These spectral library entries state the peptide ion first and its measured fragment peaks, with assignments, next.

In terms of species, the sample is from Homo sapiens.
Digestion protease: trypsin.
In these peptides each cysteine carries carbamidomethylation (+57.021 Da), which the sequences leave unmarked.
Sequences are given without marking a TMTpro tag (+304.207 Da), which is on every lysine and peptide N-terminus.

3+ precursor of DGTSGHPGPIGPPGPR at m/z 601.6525
944.529 : 1000 y(10)
722.362 : 615 b(5)
580.319 : 567 y(6)
847.476 : 480 y(9)
790.455 : 243 y(8)
523.297 : 203 y(5)
831.426 : 190 a(6)
665.341 : 188 b(4)
704.352 : 178 b(5)-H2O
155.081 : 175 internal PG
183.148 : 168
274.121 : 163
693.403 : 143 y(7)
717.420 : 137
580.361 : 124
420.240 : 122 b(1)
506.271 : 119 y(5)-NH3
578.309 : 110 b(3)
305.213 : 109 whole tag
230.169 : 108
563.292 : 102 y(6)-NH3
859.419 : 100 b(6)
359.214 : 98
694.367 : 96 a(5)
337.222 : 95
451.319 : 94
175.118 : 93 y(1)
463.265 : 82
540.335 : 79
927.502 : 74 y(10)-NH3
1045.554 : 70
373.189 : 68
416.217 : 66
923.541 : 64
442.272 : 61
430.213 : 61 b(6)++
922.538 : 57
366.212 : 54
477.263 : 53 b(2)
282.180 : 53
426.245 : 52 y(4)
252.133 : 50 internal PGP
512.304 : 49
830.454 : 48 y(9)-NH3
422.238 : 47 internal PGPIG
505.800 : 46
255.144 : 46 y(2)-NH3
409.218 : 45 y(4)-NH3
167.092 : 39 internal GH-CO
322.240 : 39
920.531 : 38
1226.645 : 38 y(13) 13C
309.154 : 37 internal GPPG
830.500 : 36
552.367 : 36
773.431 : 35 y(8)-NH3
704.383 : 35
388.287 : 35
902.506 : 34
1654.956 : 34
195.087 : 34 internal GH
721.354 : 34
1225.632 : 33 y(13)
472.409 : 33
Assignment confidence: 99%

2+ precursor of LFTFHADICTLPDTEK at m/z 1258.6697
893.488 : 1000 y(5)
418.298 : 984 b(1)
1137.605 : 896 b(7) 13C
1136.603 : 867 b(7)
666.414 : 607 b(3)
565.366 : 594 b(2)
813.481 : 587 b(4)
950.540 : 498 b(5)
305.214 : 497 whole tag
681.409 : 451 y(3)
451.319 : 447 y(1)
390.303 : 358 a(1)
923.548 : 333
785.487 : 298 a(4)
230.169 : 293
922.545 : 255 a(5)
1493.757 : 224
795.472 : 222 b(4)-H2O
648.403 : 195 b(3)-H2O
324.130 : 191 internal HAD
569.307 : 188
1021.576 : 183 b(6)
1319.711 : 173
1249.690 : 162 b(8)
537.371 : 155 a(2)
622.388 : 151
1624.849 : 147
1382.729 : 139
875.476 : 132 y(5)-H2O
232.176 : 128
719.313 : 120
1492.754 : 113 b(10)-H2O
1410.718 : 111 b(9) 13C
638.418 : 109 a(3)
1006.570 : 108 y(6)
285.134 : 100 internal FH
1596.857 : 98
209.103 : 97 internal HA
1511.765 : 92 b(10) 13C
580.362 : 91 y(2)
1221.691 : 89 a(8)
306.119 : 87
1318.708 : 87
437.213 : 85 internal HADI
1467.745 : 85
471.198 : 81 internal FHAD
304.229 : 80
568.806 : 79
386.181 : 79 internal TFH
1409.715 : 77 b(9)
698.293 : 74
1510.764 : 73 b(10)
1483.774 : 73
1381.720 : 72 a(9)
664.326 : 66
1606.844 : 65
994.583 : 64
832.396 : 63
783.378 : 60
741.460 : 60
681.285 : 59
812.377 : 59
1267.648 : 59 y(8)
505.254 : 59
Assignment confidence: 99%

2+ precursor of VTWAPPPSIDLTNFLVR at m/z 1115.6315
1469.817 : 1000
862.514 : 441 y(7)
1468.815 : 377 y(13)
404.282 : 339 b(1)
505.330 : 308 b(2)
1372.764 : 269
1275.712 : 202
691.409 : 201 b(3)
1540.854 : 201
762.446 : 197 b(4)
376.287 : 182 a(1)
663.415 : 153 a(3)
1452.795 : 152 y(13)-NH3 13C
1827.980 : 138
305.214 : 131 whole tag
1371.761 : 116 y(12)
1451.801 : 111 y(13)-NH3
1274.709 : 102 y(11)
1726.933 : 94
175.118 : 83 y(1)
487.319 : 74 b(2)-H2O
673.399 : 71 b(3)-H2O
510.255 : 68 internal PPSID
607.308 : 64 internal PPPSID
1355.740 : 62 y(12)-NH3 13C
1539.851 : 61 y(14)
978.543 : 61 y(8) 13C
1295.706 : 60
734.452 : 54 a(4)
977.541 : 51 y(8)
1196.638 : 49
230.170 : 49
1425.793 : 48
686.886 : 47
1178.658 : 46 y(10) 13C
461.304 : 44
1354.744 : 40 y(12)-NH3
749.430 : 36 y(6)
1450.805 : 36 y(13)-H2O
648.383 : 34 y(5)
1091.627 : 34
1409.783 : 34
1177.655 : 34 y(10)
1195.636 : 34
1083.556 : 33
534.339 : 33 y(4)
1312.728 : 33
631.356 : 33 y(5)-NH3
413.202 : 33 internal PSID
1168.643 : 31
1294.706 : 30
1783.955 : 29
1082.554 : 27
803.430 : 27
1054.558 : 26
961.518 : 25 y(8)-NH3 13C
1408.778 : 25
1090.625 : 24 y(9)
818.488 : 24
1826.977 : 23 y(16)
986.502 : 23
960.516 : 23 y(8)-NH3
1098.584 : 22
718.421 : 22
Assignment confidence: 99%